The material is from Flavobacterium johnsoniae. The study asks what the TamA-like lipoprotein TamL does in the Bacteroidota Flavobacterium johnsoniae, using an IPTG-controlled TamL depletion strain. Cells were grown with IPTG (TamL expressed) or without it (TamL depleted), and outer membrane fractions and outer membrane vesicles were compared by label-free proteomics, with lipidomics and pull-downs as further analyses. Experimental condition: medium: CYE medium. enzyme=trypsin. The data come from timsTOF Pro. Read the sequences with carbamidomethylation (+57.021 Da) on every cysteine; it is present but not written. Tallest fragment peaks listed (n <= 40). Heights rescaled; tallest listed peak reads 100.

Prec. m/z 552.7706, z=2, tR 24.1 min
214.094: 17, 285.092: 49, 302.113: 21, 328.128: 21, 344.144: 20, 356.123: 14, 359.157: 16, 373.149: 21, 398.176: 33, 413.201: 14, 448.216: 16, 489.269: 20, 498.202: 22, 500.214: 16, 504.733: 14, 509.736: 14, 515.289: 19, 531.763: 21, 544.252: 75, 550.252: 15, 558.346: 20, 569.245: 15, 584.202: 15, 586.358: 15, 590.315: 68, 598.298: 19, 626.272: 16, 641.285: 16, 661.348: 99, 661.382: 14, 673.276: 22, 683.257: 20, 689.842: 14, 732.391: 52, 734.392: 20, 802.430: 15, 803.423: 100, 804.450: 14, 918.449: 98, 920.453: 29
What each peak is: 489.269 y4, 590.315 y5 +T, 661.348 y6 +A, 732.391 y7 +A, 803.423 y8 +A, 918.449 y9 +D, 302.113 b2 +WD, 373.149 b3 +A, 544.252 precursor-NH3^2+
ID: WDAAATNEVK - very high
PTMs: none
Elemental formula: C48H73N13O17
Precursor mass error: +1.7 ppm
Intensity explained: 49%
Backbone bonds with an ion: 6 of 9
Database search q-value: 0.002
Neutral mass: 1103.527 Da
Specificity: one end was not made by the enzyme
Order not fixed by the main ion series: N7-K10